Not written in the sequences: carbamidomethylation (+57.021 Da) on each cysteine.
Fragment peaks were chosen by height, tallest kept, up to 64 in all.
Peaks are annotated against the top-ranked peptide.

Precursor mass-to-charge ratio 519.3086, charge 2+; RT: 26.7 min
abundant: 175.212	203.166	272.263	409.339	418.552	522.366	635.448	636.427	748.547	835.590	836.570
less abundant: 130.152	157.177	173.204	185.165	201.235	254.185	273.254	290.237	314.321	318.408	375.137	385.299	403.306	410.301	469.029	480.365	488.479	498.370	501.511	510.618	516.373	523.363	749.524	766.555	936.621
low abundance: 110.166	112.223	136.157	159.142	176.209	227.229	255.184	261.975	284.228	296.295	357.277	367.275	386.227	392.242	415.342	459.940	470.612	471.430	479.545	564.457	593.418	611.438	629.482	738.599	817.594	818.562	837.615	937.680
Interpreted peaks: no assignments
Match: TTSLLLHPR, low
Measured neutral mass: 1036.603 Da

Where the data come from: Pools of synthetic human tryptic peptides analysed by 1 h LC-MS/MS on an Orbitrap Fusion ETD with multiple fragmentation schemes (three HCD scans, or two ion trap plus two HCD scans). Experimental condition: run type: standard. Fragmented using HCD. Source: synthetic peptides.